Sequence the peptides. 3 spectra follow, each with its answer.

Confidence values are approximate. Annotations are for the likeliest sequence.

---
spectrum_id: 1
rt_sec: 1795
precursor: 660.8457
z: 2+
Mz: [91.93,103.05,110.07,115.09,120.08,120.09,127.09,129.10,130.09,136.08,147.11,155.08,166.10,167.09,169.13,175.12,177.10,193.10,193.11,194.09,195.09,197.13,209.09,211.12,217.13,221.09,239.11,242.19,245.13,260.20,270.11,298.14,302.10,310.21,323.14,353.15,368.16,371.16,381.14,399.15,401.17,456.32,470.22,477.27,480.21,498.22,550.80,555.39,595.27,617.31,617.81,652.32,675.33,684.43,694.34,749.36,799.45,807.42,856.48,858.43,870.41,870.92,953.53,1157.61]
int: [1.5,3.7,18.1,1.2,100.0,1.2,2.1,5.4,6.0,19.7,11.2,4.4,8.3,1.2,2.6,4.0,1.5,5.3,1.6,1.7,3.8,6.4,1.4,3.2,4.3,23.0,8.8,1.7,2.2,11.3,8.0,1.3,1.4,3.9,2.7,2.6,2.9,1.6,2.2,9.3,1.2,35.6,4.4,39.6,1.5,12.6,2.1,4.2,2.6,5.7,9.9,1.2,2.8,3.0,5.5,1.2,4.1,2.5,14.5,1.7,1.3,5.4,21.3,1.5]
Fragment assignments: {"147.11": "y1", "260.20": "y2", "456.32": "y4", "555.39": "y5", "684.43": "y6", "799.45": "y7", "856.48": "y8", "953.53": "y9", "477.27": "y9++", "550.80": "y10++", "1157.61": "y11", "221.09": "b2", "368.16": "b3", "129.10": "y1-H2O", "130.09": "y1-NH3", "242.19": "y2-H2O", "193.10": "a2", "127.09": "int PG-CO", "155.08": "int PG", "169.13": "int VP-CO", "197.13": "int VP", "217.13": "int FP-CO", "245.13": "int FP", "270.11": "int PGD", "302.10": "int GDE", "310.21": "int PVI", "399.15": "int PGDE", "401.17": "int GDEV", "498.22": "int PGDEV", "595.27": "int PGDEVP", "120.08": "immonium F", "136.08": "immonium Y"}
Sequence: YGFPGDEVPVIK, probability 0.99
Theoretical neutral mass: 1319.6762 Da; Cleavages seen: 10 of 11; Protein match: Elongation factor Tu (tuf, B5Y989); Protein positions: 161-172; Organism: Coprothermobacter proteolyticus; Stretches of unproven order: P9-V10

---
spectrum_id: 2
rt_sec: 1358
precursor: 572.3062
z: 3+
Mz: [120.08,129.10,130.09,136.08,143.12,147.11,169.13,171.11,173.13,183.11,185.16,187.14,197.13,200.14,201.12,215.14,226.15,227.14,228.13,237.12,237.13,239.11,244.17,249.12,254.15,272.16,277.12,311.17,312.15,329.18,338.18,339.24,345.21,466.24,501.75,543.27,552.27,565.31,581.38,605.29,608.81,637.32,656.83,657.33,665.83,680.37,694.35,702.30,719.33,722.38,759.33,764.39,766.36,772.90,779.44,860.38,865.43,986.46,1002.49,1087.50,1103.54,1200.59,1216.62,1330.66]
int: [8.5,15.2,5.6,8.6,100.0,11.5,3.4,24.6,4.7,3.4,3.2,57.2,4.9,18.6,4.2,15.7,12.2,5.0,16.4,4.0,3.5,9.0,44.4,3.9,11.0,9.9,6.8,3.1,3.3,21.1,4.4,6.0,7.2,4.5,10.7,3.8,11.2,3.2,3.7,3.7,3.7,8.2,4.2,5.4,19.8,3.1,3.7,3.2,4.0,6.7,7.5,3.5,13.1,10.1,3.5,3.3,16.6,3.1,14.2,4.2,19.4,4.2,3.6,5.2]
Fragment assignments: {"147.11": "y1", "244.17": "y2", "345.21": "y3", "637.32": "y5", "766.36": "y6", "865.43": "y7", "1002.49": "y8", "501.75": "y8++", "1103.54": "y9", "552.27": "y9++", "1216.62": "y10", "608.81": "y10++", "1330.66": "y11", "665.83": "y11++", "722.38": "y12++", "772.90": "y13++", "171.11": "b2", "272.16": "b3", "129.10": "y1-H2O", "130.09": "y1-NH3", "226.15": "y2-H2O", "227.14": "y2-NH3", "543.27": "y9-H2O++", "656.83": "y11-H2O++", "657.33": "y11-NH3++", "764.39": "y13-NH3++", "254.15": "b3-H2O", "143.12": "a2", "187.14": "int IT-CO", "197.13": "int IT-H2O", "200.14": "int IN-CO", "215.14": "int IT", "228.13": "int IN", "237.13": "int HV", "239.11": "int TH", "311.17": "int TIN-H2O", "329.18": "int TIN", "338.18": "int THV", "466.24": "int NITH", "136.08": "immonium Y"}
Sequence: GITINITHVEYETPK, probability 0.99
Theoretical neutral mass: 1713.8938 Da; Cleavages seen: 12 of 14; Protein match: Elongation factor Tu (tuf, B5Y989); Protein positions: 60-74; Organism: Coprothermobacter proteolyticus; Stretches of unproven order: G1-I2, Y11-E12

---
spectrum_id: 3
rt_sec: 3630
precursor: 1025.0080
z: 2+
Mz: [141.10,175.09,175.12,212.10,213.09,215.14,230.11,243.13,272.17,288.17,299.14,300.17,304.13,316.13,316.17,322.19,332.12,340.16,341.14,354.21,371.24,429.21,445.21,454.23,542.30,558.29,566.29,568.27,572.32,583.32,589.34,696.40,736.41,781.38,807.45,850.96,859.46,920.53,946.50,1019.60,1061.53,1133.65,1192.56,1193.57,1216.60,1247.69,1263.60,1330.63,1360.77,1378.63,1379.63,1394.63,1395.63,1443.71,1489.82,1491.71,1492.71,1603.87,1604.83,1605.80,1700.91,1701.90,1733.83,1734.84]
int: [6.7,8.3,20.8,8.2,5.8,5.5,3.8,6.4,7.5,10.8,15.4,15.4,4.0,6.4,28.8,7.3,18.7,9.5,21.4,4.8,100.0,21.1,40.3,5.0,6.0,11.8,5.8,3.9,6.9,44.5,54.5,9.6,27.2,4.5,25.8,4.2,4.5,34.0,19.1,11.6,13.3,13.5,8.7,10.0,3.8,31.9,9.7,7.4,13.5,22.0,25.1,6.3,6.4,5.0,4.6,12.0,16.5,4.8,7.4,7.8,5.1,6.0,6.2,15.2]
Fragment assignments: {"175.12": "y1", "371.24": "y3", "583.32": "y5", "696.40": "y6", "859.46": "y7", "946.50": "y8", "1061.53": "y9", "1192.56": "y10", "1263.60": "y11", "1378.63": "y12", "1491.71": "y13", "1733.83": "y15", "316.17": "b2", "445.21": "b3", "558.29": "b4", "354.21": "y3-NH3", "566.29": "y5-NH3", "288.17": "a2", "213.09": "int PD", "215.14": "int EL-CO", "243.13": "int EL", "304.13": "int W[+15.9949]E-CO", "332.12": "int W[+15.9949]E", "1193.57": "y10 iso1", "1379.63": "y12 iso1", "1492.71": "y13 iso1"}
Sequence: IW[+15.9949]ELIDAMDSYIPDPVR, probability 0.99
Theoretical neutral mass: 2047.9925 Da; Cleavages seen: 13 of 16; Protein match: Elongation factor Tu (tuf, B5Y989); Protein positions: 199-215; Organism: Coprothermobacter proteolyticus; Stretches of unproven order: I1-W2, P13-D14, P15-V16

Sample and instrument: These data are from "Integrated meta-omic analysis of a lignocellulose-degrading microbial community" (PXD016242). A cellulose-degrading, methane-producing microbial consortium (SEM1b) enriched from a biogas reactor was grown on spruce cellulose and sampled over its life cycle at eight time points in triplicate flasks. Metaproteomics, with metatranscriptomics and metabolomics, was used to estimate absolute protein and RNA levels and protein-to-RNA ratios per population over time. Cells separated from substrate by centrifugation, bead-beating lysis, SDS-PAGE with each lane cut into 16 slices, in-gel trypsin digestion, C18 desalting; nanoLC-MS/MS on Q Exactive, 90 min gradient, data-dependent top-10, label-free quantification. Sample conditions: organism: SEM1b microbial consortium (Ruminiclostridium thermocellum, Coprothermobacter proteolyticus, Methanothermobacter thermautotrophicus and others); material: cells from culture; medium: spruce cellulose medium; time: 13 h. The protease used was trypsin. The mass spectrometer used was Q Exactive, with HCD as the fragmentation method.